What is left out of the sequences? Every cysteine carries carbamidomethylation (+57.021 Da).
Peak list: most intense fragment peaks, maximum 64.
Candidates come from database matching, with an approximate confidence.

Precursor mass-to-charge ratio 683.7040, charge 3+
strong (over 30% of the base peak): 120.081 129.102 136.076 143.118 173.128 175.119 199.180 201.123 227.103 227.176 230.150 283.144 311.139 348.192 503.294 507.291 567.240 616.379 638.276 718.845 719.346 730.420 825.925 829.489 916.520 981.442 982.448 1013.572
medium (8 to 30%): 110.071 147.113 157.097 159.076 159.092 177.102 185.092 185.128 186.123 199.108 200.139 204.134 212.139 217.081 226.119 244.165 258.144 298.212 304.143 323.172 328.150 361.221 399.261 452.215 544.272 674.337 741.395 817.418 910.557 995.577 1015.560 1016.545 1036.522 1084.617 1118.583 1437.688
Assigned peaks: y1 at 175.119, y4 at 503.294, y5 at 616.379, y6 at 730.420, y7 at 829.489, y8 at 916.520, y9 at 1013.572, y9^2+ at 507.291, y10 at 1084.617, y15^2+ at 825.925, b2 at 227.176, b3 at 298.212, b4 at 399.261, b10 at 1036.522, y15-17^2+ at 817.418, a2 at 199.180, internal PPQ at 323.172, internal PPQE at 452.215, internal PPQED at 567.240, internal PPQEDA at 638.276
Peptide: ILATPPQEDAPSVNITNIR
Probability correct: 0.99
Modified residues: none; Error: -0.0 ppm; Matched intensity: 37%; Bonds covered: 11 of 18; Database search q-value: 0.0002; From protein: Transketolase (TKT, A0A9L0SW60); Position in protein: 284-302; Species: Equus caballus; Observed mass: 2048.090 Da; Order not shown by the fragments: P5-D9, T16-I18

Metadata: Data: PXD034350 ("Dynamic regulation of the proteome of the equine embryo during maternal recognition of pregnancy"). Source species: Equus caballus. Sample details: material: embryo (conceptus). The protease used was trypsin. The instrument in this experiment was Q Exactive HF; ions were fragmented by HCD.